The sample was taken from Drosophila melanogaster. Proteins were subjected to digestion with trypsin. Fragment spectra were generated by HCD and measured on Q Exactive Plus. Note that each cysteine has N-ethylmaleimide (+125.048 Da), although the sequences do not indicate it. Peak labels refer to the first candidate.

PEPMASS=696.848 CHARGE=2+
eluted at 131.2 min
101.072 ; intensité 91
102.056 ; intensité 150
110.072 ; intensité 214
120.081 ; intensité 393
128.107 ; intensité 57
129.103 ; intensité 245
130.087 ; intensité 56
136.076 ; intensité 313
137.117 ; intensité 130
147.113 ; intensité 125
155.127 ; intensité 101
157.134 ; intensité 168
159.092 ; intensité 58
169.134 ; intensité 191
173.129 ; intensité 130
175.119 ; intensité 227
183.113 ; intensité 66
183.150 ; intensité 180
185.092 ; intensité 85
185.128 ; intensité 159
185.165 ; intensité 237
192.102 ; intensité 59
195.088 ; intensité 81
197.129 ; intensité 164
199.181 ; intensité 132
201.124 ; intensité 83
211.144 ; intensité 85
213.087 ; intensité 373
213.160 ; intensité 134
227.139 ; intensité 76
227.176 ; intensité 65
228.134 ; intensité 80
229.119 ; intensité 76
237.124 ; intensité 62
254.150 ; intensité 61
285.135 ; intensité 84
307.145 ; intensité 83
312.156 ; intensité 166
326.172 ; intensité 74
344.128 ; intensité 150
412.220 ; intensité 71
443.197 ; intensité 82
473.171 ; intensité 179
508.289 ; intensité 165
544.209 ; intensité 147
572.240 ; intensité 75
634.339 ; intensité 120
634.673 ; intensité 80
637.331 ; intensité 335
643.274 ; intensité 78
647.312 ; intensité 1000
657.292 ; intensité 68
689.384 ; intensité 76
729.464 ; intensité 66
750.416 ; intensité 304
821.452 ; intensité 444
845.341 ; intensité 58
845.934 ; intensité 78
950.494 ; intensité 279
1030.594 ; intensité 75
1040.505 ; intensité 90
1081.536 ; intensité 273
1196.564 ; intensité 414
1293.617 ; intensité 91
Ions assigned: 175.119 y1 +R; 508.289 y4 +SFV; 637.331 y5 +E; 750.416 y6 +I; 821.452 y7 +A; 950.494 y8 +E; 1081.536 y9 +M; 1196.564 y10 +D; 1293.617 y11 +P; 647.312 y11^2+; 197.129 b2 +VP; 312.156 b3 +D; 443.197 b4 +M; 572.240 b5 +E; 643.274 b6 +A; 169.134 a2; 157.134 internal-AI-CO; 185.092 internal-PD-CO; 185.128 internal-AI; 213.087 internal-PD; 344.128 internal-PDM; 473.171 internal-PDME; 544.209 internal-PDMEA; 657.292 internal-PDMEAI; 102.056 immonium E; 120.081 immonium F
Likeliest peptide: VPDMEAIESFVR
Confidence: very strong, 99%
Calculated monoisotopic mass: 1391.6755 Da
Bond coverage: 9 of 11
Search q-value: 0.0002
Precursor neutral mass: 1391.681 Da
Order not shown by the fragments: S9-V11